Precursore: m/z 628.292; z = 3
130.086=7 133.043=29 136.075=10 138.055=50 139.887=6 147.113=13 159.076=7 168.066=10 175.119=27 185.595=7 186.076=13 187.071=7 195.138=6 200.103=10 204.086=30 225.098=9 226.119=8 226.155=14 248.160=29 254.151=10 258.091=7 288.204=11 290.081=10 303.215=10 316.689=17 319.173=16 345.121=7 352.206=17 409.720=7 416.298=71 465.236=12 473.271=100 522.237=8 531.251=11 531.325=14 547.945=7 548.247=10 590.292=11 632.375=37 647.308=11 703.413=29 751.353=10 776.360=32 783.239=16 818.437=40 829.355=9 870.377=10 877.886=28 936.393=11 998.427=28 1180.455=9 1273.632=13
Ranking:
1) KPSNYGEC(cam)EDATDIRK (secure, 99%)
Monoisotopic mass: 1881.8527 Da; Intensity explained: 50%; From protein: DOMON domain-containing protein (TRIADDRAFT_56287, B3RXQ1); Protein positions: 192-207; Residues whose order the peaks leave open: S3-Y5
Peak annotations: 416.30 (y3) | 818.44 (y7) | 632.38 (y5) | 776.36 (b7) | 133.04 (imm C(cam)) | 703.41 (y6) | 877.89 (y15++) | 316.69 (y5++) | 352.21 (y6++) | 226.16 (b2) | 531.33 (y4) | 147.11 (y1) | 465.24 (y8-H2O++) | 590.29 (b5) | 936.39 (b8) | 647.31 (b6) | 136.08 (imm Y) | 303.22 (y2) | 290.08 (int EC(cam)) | 829.36 (y14++) | 1180.46 (b10) | 409.72 (y7++) | 159.08 (int GE-CO) | 187.07 (int GE) | 130.09 (y1-NH3)
Probably co-isolated: C(cam)PSC(cam)YDPQTK [z=2] - 248.16 (y2) | 258.09 (b2) | 345.12 (b3) | 473.27 (y4) | 783.24 (b6) | 998.43 (y8)

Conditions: In terms of species, the sample is from Trichoplax sp. H2. Sample conditions: material: whole animals. Proteolysis was carried out with trypsin. The fragmentation method was HCD, and the measurements were made on Q Exactive.